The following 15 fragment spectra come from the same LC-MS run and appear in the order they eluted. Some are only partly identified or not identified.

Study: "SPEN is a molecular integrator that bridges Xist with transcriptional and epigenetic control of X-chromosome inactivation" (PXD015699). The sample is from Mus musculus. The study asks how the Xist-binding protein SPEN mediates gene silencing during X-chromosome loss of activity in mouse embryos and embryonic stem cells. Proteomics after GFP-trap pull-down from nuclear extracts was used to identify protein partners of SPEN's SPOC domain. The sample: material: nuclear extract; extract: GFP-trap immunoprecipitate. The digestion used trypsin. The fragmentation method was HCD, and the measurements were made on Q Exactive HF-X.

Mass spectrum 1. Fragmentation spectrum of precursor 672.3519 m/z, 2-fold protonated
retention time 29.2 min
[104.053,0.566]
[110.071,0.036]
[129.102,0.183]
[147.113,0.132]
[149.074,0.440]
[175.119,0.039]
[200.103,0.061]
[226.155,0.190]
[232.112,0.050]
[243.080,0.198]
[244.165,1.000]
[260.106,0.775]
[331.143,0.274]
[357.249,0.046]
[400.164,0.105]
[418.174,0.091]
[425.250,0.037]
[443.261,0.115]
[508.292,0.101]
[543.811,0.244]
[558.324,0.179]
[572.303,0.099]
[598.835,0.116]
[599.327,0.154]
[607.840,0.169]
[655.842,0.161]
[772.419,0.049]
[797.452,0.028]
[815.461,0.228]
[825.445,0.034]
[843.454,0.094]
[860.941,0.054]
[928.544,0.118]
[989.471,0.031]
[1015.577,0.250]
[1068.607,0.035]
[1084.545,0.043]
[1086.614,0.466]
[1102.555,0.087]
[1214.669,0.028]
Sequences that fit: not identified

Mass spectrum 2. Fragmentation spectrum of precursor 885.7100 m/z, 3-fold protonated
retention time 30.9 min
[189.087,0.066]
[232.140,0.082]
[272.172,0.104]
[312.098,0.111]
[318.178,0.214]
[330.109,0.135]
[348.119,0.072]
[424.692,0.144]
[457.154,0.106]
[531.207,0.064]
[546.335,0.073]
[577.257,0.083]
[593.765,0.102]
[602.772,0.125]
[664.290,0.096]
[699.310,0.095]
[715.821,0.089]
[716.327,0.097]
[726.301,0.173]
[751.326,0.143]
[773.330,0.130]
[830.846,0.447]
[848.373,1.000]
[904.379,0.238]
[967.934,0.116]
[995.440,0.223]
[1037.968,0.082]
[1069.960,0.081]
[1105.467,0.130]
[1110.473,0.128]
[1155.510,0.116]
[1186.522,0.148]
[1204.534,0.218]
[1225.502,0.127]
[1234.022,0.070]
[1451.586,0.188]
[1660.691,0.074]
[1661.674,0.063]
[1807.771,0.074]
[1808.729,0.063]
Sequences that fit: {"TSGSGFHREGSTPEDDFPSSSGN[+0.9840]GNK": "85%"}
Modified residues: deamidation on N23; Calculated mass: 2654.1117 Da; Explained intensity: 79%; Cleavages seen: 10 of 25; Organism: Mus musculus
Marked peaks: 318.178 is y3, 577.257 is y6, 664.290 is y7, 751.326 is y8, 848.373 is y9, 424.692 is y9 2+, 995.440 is y10, 1110.473 is y11, 1225.502 is y12, 1451.586 is y14, 726.301 is y14 2+, 1234.022 is y24 2+, 189.087 is b2, 1204.534 is b12, 602.772 is b12 2+, 715.821 is b14 2+, 773.330 is b15 2+, 1660.691 is b16, 830.846 is b16 2+, 1807.771 is b17, 904.379 is b17 2+, 1808.729 is y18-NH3, 1186.522 is b12-H2O, 593.765 is b12-H2O 2+, 457.154 is int(PEDD), 531.207 is int(PSSSGN[+0.9840]), 716.327 is b14 2+ isotope

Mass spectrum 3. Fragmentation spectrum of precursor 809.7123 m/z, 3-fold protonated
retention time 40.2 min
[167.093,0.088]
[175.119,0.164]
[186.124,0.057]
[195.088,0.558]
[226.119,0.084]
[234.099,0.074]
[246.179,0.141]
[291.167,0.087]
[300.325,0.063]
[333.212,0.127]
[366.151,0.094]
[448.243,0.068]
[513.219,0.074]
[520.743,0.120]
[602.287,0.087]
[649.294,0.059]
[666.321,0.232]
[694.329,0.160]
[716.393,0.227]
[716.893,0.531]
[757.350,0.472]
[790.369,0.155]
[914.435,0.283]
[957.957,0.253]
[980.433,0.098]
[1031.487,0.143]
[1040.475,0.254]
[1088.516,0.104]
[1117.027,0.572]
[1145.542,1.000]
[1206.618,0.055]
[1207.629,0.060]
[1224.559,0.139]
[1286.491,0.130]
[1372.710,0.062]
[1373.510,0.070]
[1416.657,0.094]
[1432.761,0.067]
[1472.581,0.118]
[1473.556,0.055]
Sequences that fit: {"HGGNFSGAR[+28.0313]FGSPSPGGYPGSYSR": "35%"}
Marked peaks: 175.119 is y1, 666.321 is y6, 1040.475 is y10, 520.743 is y10 2+, 1224.559 is y12, 914.435 is y18 2+, 957.957 is y19 2+, 1031.487 is y20 2+, 1088.516 is y21 2+, 1117.027 is y22 2+, 1145.542 is y23 2+, 195.088 is b2, 366.151 is b4, 513.219 is b5, 602.287 is b12 2+, 694.329 is b14 2+, 649.294 is y6-NH3, 234.099 is b3-H2O, 167.093 is a2

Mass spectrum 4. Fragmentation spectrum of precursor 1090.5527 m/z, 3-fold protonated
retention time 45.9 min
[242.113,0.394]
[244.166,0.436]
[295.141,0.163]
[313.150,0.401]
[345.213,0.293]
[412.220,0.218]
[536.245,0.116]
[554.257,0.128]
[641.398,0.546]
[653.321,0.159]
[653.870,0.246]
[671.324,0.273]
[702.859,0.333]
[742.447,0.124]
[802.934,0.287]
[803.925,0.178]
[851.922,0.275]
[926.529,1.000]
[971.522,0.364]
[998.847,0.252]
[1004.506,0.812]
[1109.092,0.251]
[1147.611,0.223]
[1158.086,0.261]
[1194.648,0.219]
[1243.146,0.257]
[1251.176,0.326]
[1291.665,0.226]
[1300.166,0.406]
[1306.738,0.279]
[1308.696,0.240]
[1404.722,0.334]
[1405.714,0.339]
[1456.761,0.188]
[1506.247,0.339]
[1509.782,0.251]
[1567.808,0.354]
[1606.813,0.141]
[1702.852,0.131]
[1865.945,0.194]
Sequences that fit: {"ASTPSQVNGITGAKSPAPSNPTLS[+79.9663]PSTPAKTPK": "85%"}
Modified residues: phosphorylation on S24; Calculated mass: 3268.6341 Da; Explained intensity: 71%; Cleavages seen: 10 of 32; Organism: Mus musculus
Marked peaks: 244.166 is y2, 345.213 is y3, 641.398 is y6, 742.447 is y7, 926.529 is y9, 1404.722 is y13, 702.859 is y13 2+, 1702.852 is y16, 851.922 is y16 2+, 1158.086 is y23 2+, 1243.146 is y25 2+, 1300.166 is y26 2+, 1567.808 is b17, 1865.945 is b20, 1306.738 is y13-H3PO4, 653.870 is y13-H3PO4 2+, 802.934 is y16-H3PO4 2+, 1109.092 is y23-H3PO4 2+, 1251.176 is y26-H3PO4 2+, 1291.665 is y26-NH3 2+, 1456.761 is y30-H3PO4 2+, 242.113 is b3-H2O, 554.257 is b6-H2O, 653.321 is b7-H2O, 295.141 is int(PSQ-H2O), 313.150 is int(PSQ), 412.220 is int(PSQV), 1405.714 is y13 isotope

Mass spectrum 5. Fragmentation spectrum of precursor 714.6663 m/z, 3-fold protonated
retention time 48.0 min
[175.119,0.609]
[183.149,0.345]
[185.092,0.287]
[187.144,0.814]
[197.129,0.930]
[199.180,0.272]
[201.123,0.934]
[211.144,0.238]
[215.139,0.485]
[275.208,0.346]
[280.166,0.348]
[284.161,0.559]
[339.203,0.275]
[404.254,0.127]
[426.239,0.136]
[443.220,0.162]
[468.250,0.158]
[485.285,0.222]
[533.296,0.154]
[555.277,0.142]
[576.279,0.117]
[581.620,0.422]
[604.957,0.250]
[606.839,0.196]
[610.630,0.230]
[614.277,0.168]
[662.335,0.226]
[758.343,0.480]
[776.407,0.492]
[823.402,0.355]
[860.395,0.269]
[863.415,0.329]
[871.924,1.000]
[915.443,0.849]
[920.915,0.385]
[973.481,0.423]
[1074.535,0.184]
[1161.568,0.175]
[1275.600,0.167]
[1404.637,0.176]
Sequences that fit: {"LTSPLQENSTLS[+79.9663]EEEEKK": "98%"}
Modified residues: phosphorylation on S12; Calculated mass: 2140.9777 Da; Explained intensity: 61%; Cleavages seen: 6 of 17; Organism: Mus musculus
Marked peaks: 275.208 is y2, 404.254 is y3, 533.296 is y4, 662.335 is y5, 920.915 is y15 2+, 614.277 is y15 3+, 215.139 is b2, 860.395 is y7-H3PO4, 973.481 is y8-H3PO4, 1074.535 is y9-H3PO4, 1161.568 is y10-H3PO4, 1275.600 is y11-H3PO4, 823.402 is y14-H3PO4 2+, 871.924 is y15-H3PO4 2+, 915.443 is y16-H3PO4 2+, 197.129 is b2-H2O, 284.161 is b3-H2O, 187.144 is a2, 183.149 is int(PL-CO), 185.092 is int(SP), 211.144 is int(PL), 339.203 is int(PLQ)

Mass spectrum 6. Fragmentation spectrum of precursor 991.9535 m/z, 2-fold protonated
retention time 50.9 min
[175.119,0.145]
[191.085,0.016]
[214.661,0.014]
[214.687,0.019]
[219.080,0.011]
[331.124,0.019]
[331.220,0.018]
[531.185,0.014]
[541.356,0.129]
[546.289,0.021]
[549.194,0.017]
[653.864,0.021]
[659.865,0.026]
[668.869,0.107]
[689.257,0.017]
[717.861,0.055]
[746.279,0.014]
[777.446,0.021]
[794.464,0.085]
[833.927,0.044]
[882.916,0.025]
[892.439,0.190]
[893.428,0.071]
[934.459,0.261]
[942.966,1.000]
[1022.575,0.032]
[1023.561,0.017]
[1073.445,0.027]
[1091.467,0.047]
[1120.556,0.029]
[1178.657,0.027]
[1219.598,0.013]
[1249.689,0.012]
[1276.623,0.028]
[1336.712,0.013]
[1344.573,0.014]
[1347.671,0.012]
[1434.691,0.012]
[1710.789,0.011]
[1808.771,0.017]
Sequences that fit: {"SMGTGDSAGVEVPSS[+79.9663]PLRR": "80%", "SMGTGDSAGVEVPS[+79.9663]SPLRR": "15%"}
Organism: Mus musculus
Marked peaks for the leading candidate: 175.119 is y1, 331.220 is y2, 541.356 is y4, 892.439 is y7, 1120.556 is y9, 1219.598 is y10, 1276.623 is y11, 1347.671 is y12, 1434.691 is y13, 717.861 is y13 2+, 882.916 is y17 2+, 219.080 is b2, 549.194 is b6, 1091.467 is b12, 1808.771 is b18, 794.464 is y7-H3PO4, 1022.575 is y9-H3PO4, 1178.657 is y11-H3PO4, 1249.689 is y12-H3PO4, 1336.712 is y13-H3PO4, 668.869 is y13-H3PO4 2+, 833.927 is y17-H3PO4 2+, 531.185 is b6-H2O, 689.257 is b8-H2O, 746.279 is b9-H2O, 1073.445 is b12-H2O, 1344.573 is b15-H3PO4, 1710.789 is b18-H3PO4, 191.085 is a2, 942.966 is prec-H3PO4 2+, 331.124 is int(GTGD)

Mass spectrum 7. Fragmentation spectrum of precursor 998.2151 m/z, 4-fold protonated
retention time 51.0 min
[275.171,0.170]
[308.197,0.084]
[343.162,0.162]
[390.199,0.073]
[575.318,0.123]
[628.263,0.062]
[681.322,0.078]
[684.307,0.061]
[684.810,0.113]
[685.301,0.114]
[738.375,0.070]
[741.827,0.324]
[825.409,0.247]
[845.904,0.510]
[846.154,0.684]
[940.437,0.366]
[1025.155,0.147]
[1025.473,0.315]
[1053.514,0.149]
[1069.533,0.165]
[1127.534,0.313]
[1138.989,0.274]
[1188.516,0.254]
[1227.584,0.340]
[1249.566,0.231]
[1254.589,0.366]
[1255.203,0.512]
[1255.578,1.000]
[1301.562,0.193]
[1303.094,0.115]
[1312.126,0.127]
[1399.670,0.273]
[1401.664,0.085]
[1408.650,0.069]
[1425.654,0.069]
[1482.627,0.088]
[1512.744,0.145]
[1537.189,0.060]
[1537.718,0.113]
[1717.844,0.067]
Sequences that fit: {"NIDSSEGVEKDGHNPTGN[+0.9840]GLHNGFLTASSLDSYGKDGAK": "75%", "NIDSSEGVEKDGHNPTGNGLHN[+0.9840]GFLTASSLDSYGKDGAK": "10%"}
Marked peaks for the leading candidate: 275.171 is y3, 390.199 is y4, 575.318 is y6, 738.375 is y7, 825.409 is y8, 940.437 is y9, 1053.514 is y10, 1227.584 is y12, 1399.670 is y14, 1512.744 is y15, 1069.533 is y21 2+, 1254.589 is y25 2+, 1408.650 is y28 2+, 343.162 is b3, 684.810 is b13 2+, 1482.627 is b14, 741.827 is b14 2+, 1425.654 is b28 2+, 1303.094 is y26-NH3 2+, 628.263 is b6-H2O

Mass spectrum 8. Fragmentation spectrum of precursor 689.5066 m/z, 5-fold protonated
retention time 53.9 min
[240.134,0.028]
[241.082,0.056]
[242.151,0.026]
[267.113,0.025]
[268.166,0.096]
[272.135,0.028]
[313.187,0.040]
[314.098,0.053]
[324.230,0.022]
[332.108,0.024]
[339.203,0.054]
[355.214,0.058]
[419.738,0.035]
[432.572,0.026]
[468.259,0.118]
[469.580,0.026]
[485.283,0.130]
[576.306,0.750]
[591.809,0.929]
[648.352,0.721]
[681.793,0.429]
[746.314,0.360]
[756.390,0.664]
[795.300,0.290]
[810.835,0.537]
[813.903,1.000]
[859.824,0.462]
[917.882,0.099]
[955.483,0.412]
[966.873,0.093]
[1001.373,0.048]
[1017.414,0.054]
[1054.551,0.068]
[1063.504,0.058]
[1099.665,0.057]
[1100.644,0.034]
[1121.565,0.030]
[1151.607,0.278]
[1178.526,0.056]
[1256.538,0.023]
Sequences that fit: {"ALQQHQHGYDS[+79.9663]DEEVDSELGTWEHQLRR": "85%"}
Modified residues: phosphorylation on S11; Calculated mass: 3442.4964 Da; Explained intensity: 72%; Cleavages seen: 11 of 27; Organism: Mus musculus
Marked peaks: 355.214 is y5 2+, 419.738 is y6 2+, 591.809 is y9 2+, 648.352 is y10 2+, 432.572 is y10 3+, 756.390 is y12 2+, 813.903 is y13 2+, 313.187 is b3, 1063.504 is b9, 1178.526 is b10, 795.300 is b13 2+, 859.824 is b14 2+, 966.873 is b16 2+, 681.793 is b12-H3PO4 2+, 746.314 is b13-H3PO4 2+, 810.835 is b14-H3PO4 2+, 917.882 is b16-H3PO4 2+, 242.151 is int(LQ), 314.098 is int(DSE-H2O), 332.108 is int(DSE)

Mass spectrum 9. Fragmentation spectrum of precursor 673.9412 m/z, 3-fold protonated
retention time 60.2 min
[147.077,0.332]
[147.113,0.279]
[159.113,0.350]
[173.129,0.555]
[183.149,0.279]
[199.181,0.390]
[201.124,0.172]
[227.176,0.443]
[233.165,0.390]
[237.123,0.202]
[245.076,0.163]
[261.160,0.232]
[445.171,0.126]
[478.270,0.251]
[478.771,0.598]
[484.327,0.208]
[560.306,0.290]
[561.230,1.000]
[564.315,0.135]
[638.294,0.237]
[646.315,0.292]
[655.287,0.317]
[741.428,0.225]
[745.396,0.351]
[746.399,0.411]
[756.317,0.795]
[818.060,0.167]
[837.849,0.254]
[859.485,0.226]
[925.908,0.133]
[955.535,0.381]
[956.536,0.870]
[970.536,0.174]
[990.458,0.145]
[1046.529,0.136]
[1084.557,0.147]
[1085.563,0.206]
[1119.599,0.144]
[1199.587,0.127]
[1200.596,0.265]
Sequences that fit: {"EDTYSDTCVDLGGE[-18.0106]KM[+15.9949]CR": "15%", "EDTYSDTCVD[-18.0106]LGGEKM[+15.9949]CR": "15%", "EDTYSDT[-18.0106]CVDLGGEKM[+15.9949]CR": "10%"}
Marked peaks for the leading candidate: 655.287 is y12 2+, 756.317 is y14 2+, 837.849 is y15 2+, 245.076 is b2

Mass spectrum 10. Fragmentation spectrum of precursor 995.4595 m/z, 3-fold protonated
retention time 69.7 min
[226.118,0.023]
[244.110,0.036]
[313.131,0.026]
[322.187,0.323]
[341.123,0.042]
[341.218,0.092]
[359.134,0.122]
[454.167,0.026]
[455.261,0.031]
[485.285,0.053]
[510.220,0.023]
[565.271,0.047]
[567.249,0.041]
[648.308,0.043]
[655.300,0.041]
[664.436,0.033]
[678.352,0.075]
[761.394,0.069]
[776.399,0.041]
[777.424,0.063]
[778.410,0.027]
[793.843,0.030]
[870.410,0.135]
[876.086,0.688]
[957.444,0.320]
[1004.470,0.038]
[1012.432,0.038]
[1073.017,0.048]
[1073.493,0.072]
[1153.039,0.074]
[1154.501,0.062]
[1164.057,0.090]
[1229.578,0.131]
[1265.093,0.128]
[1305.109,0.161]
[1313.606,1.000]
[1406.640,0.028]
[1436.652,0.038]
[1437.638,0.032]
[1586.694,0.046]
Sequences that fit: {"DGWPAM[+15.9949]CIHGDKSQPE[-18.0106]RDWVLNEFR": "10%", "DGWPAM[+15.9949]CIHGD[-18.0106]KSQPERDWVLNEFR": "10%", "DGWPAM[+15.9949]CIHGDKSQPERD[-18.0106]WVLNEFR": "10%", "DGWPAM[+15.9949]CIHGDKS[-18.0106]QPERDWVLNEFR": "10%"}
Marked peaks for the leading candidate: 322.187 is y2, 226.118 is y3 2+, 565.271 is y4, 678.352 is y5, 777.424 is y6, 1229.578 is y20 2+, 1265.093 is y21 2+, 1313.606 is y22 2+, 1406.640 is y23 2+, 359.134 is b3, 1305.109 is y22-NH3 2+, 341.123 is b3-H2O

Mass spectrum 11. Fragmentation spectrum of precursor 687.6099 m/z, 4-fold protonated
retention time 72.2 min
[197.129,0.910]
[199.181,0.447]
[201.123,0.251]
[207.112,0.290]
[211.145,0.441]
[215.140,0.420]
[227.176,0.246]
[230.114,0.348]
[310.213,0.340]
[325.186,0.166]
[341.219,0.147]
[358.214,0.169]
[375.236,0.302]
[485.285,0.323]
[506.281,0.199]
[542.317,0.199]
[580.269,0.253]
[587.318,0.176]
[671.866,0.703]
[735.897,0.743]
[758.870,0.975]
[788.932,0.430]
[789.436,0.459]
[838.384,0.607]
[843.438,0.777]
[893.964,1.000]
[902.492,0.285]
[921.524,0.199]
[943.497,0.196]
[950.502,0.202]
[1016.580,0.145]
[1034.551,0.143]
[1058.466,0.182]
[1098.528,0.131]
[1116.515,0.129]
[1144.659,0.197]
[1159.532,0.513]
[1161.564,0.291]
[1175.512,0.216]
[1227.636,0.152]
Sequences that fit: {"QTILNDYITSQQMQVNLR[+14.0157]PDVTR": "35%"}
Marked peaks: 375.236 is y3, 587.318 is y5, 542.317 is y9 2+, 671.866 is y11 2+, 735.897 is y12 2+, 843.438 is y14 2+, 893.964 is y15 2+, 950.502 is y16 2+, 230.114 is b2, 358.214 is y3-NH3, 325.186 is b3-H2O, 943.497 is b8-H2O, 1227.636 is b21-H2O 2+, 341.219 is int(ILN)

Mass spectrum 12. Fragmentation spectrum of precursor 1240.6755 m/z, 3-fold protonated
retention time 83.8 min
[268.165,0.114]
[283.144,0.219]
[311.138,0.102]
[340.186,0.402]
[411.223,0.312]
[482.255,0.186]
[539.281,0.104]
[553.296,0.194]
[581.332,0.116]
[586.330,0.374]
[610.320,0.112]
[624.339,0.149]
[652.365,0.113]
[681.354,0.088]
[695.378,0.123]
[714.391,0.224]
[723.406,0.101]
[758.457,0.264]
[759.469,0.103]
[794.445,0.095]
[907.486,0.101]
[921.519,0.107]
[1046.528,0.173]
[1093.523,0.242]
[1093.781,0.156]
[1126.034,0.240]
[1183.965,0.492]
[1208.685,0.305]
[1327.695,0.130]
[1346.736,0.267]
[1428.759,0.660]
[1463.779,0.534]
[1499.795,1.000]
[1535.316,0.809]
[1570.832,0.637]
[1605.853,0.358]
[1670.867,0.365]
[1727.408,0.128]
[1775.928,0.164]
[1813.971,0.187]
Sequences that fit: {"GIPLEAAAAAYYLPR[+28.0313]HLAPSPTYPHLYPPYLIR": "35%"}
Marked peaks: 758.457 is y6, 921.519 is y7, 586.330 is y9 2+, 1813.971 is y15, 907.486 is y15 2+, 1208.685 is y20 2+, 1346.736 is y22 2+, 1463.779 is y24 2+, 1605.853 is y28 2+, 268.165 is b3, 581.332 is b6, 652.365 is b7, 723.406 is b8, 794.445 is b9, 340.186 is int(PLE), 411.223 is int(PLEA), 553.296 is int(PLEAAA)

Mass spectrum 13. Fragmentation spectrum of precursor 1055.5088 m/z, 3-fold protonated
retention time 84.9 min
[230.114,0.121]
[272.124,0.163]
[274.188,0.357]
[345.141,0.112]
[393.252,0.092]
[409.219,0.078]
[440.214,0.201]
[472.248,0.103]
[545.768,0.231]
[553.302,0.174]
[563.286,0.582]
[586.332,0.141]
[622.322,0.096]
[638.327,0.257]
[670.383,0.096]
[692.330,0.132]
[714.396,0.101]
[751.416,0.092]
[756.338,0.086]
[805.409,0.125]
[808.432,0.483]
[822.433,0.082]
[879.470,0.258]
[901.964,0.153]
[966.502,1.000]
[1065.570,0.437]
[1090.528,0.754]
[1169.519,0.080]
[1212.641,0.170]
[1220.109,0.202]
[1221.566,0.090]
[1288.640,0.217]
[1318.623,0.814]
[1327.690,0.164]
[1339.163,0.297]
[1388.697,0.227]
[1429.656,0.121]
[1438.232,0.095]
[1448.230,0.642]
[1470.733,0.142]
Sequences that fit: {"AAELSVVSTSVISEQSEQPMPGMLEPSMTK selected as M+1": "45%", "AAELSVVSTSVISEQ[+0.9840]SEQPMPGMLEPSMTK": "35%", "AAELSVVSTSVISEQSEQ[+0.9840]PMPGMLEPSMTK": "10%"}
Organism: Mus musculus
Marked peaks for the leading candidate: 563.286 is y5, 692.330 is y6, 805.409 is y7, 1090.528 is y10, 545.768 is y10 2+, 1221.566 is y11, 1318.623 is y12, 272.124 is b3, 670.383 is b7, 1429.656 is y13-NH3, 553.302 is b6-H2O, 345.141 is int(SEQ)

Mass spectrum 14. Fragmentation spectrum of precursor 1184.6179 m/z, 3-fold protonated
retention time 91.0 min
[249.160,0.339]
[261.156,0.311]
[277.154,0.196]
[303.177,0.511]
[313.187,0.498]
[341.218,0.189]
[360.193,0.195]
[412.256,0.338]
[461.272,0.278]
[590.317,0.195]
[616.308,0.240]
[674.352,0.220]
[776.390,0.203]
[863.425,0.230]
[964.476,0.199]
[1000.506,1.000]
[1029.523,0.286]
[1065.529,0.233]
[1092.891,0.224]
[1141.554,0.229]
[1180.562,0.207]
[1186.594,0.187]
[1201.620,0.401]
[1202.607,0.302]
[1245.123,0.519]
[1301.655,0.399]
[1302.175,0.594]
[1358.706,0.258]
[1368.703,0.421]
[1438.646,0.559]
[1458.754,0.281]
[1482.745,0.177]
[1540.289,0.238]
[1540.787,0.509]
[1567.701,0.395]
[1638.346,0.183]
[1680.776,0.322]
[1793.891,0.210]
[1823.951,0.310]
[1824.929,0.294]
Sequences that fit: {"LYPVYSNLLSGSSLPHPMLNPASLPSSLPTDGAR": "90%"}
Modified residues: none; Calculated mass: 3550.8130 Da; Explained intensity: 51%; Cleavages seen: 13 of 33; Organism: Mus musculus
Marked peaks: 303.177 is y3, 616.308 is y6, 1000.506 is y10, 1368.703 is y14, 1482.745 is y15, 1823.951 is y18, 1029.523 is y20 2+, 1201.620 is y24 2+, 1245.123 is y25 2+, 1301.655 is y26 2+, 1458.754 is y29 2+, 1540.289 is y30 2+, 1638.346 is y32 2+, 277.154 is b2, 249.160 is a2, 341.218 is int(NLL), 360.193 is int(YPV), 674.352 is int(PVYSNL), 1540.787 is y30 2+ isotope

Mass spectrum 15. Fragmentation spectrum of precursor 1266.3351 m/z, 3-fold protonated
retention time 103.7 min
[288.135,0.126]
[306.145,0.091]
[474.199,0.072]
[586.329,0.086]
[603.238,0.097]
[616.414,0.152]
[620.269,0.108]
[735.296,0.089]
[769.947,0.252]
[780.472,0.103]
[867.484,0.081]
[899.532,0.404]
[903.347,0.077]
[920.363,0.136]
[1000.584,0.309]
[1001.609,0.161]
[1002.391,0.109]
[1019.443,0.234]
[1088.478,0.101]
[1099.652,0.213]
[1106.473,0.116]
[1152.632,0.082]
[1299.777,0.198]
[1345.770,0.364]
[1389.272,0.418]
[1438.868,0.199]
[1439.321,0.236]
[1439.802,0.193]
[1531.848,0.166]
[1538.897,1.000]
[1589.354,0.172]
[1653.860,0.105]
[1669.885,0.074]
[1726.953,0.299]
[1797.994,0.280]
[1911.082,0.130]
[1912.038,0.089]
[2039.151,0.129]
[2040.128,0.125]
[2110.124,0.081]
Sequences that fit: {"ASFANEDGQVSPGSLLLAGAIAGMPAASLVTPADVIKTR selected as M+1": "90%"}
Modified residues: none; Calculated mass: 3794.9877 Da; Explained intensity: 72%; Cleavages seen: 16 of 38; Organism: Mus musculus
Marked peaks: 616.414 is y5, 899.532 is y8, 1000.584 is y9, 1099.652 is y10, 1299.777 is y12, 1538.897 is y15, 769.947 is y15 2+, 1726.953 is y17, 1797.994 is y18, 1911.082 is y19, 2039.151 is y21, 1345.770 is y28 2+, 1389.272 is y29 2+, 306.145 is b3, 620.269 is b6, 735.296 is b7, 920.363 is b9, 1019.443 is b10, 1106.473 is b11, 288.135 is b3-H2O, 474.199 is b5-NH3, 603.238 is b6-NH3, 903.347 is b9-NH3, 1088.478 is b11-H2O